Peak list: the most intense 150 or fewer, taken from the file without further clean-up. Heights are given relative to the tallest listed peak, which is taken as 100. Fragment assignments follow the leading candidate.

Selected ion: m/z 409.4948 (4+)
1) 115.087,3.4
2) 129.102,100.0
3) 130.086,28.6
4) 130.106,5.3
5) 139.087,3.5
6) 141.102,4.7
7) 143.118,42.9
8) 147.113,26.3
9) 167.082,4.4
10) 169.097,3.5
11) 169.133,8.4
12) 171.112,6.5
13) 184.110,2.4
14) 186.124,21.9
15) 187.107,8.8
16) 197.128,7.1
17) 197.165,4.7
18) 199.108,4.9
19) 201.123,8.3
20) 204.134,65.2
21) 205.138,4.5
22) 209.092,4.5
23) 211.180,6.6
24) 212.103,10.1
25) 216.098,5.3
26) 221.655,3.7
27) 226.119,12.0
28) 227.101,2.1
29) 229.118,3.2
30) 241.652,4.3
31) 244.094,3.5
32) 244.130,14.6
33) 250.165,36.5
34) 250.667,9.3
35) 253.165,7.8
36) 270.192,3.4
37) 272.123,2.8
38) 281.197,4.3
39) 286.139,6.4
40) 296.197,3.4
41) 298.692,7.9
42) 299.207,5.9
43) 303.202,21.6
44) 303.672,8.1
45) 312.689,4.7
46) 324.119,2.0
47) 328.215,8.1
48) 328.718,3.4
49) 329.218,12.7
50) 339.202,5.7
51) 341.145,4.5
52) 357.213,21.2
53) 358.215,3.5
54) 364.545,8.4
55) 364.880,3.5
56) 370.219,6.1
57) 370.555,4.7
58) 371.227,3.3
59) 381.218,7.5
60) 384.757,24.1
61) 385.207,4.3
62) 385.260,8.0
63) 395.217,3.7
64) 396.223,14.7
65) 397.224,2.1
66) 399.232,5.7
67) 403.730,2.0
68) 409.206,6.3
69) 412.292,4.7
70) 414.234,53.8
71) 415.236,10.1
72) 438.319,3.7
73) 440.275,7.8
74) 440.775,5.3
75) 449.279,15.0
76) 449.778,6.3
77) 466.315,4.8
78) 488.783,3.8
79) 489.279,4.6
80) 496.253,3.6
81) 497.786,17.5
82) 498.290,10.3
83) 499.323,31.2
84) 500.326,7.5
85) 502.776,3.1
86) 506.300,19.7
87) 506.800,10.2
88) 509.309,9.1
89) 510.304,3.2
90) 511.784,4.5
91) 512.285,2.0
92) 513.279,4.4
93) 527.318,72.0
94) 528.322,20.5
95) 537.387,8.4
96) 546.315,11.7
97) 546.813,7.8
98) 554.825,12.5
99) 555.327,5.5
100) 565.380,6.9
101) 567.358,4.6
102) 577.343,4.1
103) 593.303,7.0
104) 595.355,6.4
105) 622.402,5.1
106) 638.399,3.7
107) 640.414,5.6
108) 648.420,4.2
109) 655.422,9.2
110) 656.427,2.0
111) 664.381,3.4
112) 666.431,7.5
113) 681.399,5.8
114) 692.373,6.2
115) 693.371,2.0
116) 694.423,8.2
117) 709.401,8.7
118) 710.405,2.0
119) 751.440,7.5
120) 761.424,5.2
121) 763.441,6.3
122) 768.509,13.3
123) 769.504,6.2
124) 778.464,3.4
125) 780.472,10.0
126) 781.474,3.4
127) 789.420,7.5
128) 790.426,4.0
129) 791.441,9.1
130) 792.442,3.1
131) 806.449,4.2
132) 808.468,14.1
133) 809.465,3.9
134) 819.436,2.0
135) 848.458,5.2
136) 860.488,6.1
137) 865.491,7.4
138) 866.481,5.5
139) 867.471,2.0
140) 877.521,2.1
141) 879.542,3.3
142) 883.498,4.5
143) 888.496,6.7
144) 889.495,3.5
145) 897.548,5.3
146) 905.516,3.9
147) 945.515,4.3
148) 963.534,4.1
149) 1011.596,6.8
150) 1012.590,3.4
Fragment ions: 129.102 = y1-H2O, 130.086 = y1-NH3, 130.106 = y1-H2O isotope, 141.102 = b3-H2O(2+), 143.118 = a2, 147.113 = y1, 169.133 = int PV-CO, 171.112 = b2, 184.110 = int PN-CO, 186.124 = y2-H2O, 187.107 = y2-NH3, 197.128 = int PV, 199.108 = b4-NH3(2+), 201.123 = int DL-CO, 204.134 = y2, 205.138 = y2 isotope, 212.103 = int PN, 216.098 = int NE-CO, 229.118 = int DL, 241.652 = y5-NH3(2+), 244.094 = int NE, 244.130 = int KD, 250.165 = y5(2+), 250.667 = y5(2+) isotope, 270.192 = int LR, 281.197 = b3-H2O, 296.197 = int PVV, 299.207 = b3, 303.202 = y3, 312.689 = b6(2+), 328.215 = y6(2+), 328.718 = y6(2+) isotope, 341.145 = int PNE, 357.213 = int LKD, 358.215 = int LKD isotope, 370.219 = y10(3+), 370.555 = y10(3+) isotope, 384.757 = y7(2+), 385.260 = y7(2+) isotope, 396.223 = b4-H2O, 397.224 = b4-H2O isotope, 399.232 = int ELR, 414.234 = b4, 415.236 = b4 isotope, 440.275 = y8-H2O(2+), 440.775 = y8-H2O(2+) isotope, 449.279 = y8(2+), 449.778 = y8(2+) isotope, 466.315 = int LRPV, 497.786 = y9-NH3(2+), 498.290 = y9-NH3(2+) isotope, 499.323 = y5, 500.326 = y5 isotope, 506.300 = y9(2+), 506.800 = y9(2+) isotope, 509.309 = b5-H2O, 513.279 = int NELR, 527.318 = b5, 528.322 = b5 isotope, 546.315 = y10-NH3(2+), 546.813 = y10-NH3(2+) isotope, 554.825 = y10(2+), 555.327 = y10(2+) isotope, 638.399 = y6-NH3, 655.422 = y6, 656.427 = y6 isotope, 768.509 = y7, 780.472 = y14-H2O(2+), 879.542 = y8-H2O, 897.548 = y8, 1011.596 = y9
Peptide: GLKDLPNELRPVVGK
Est. probability: 0.99
Runners-up: none close
PTMs: none
Formula: C73H127N21O21
Theoretical neutral mass: 1633.9515 Da
Error: -0.9 ppm
Explained intensity: 71%
Bonds covered: 12 of 14
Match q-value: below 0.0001
Protein match: Phenylalanine--tRNA ligase alpha subunit (pheS, Q8CWX1)

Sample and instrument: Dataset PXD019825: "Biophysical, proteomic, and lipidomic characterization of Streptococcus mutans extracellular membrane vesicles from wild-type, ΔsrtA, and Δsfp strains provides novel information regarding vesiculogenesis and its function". Sample: Streptococcus mutans serotype C. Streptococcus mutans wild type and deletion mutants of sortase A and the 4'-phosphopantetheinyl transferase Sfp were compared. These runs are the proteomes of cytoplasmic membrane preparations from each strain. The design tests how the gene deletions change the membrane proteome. The sample: material: cytoplasmic membrane; medium: Terleckyj defined medium; genotype: wild type. Digestion enzyme: trypsin. The measurements were made on Q Exactive HF.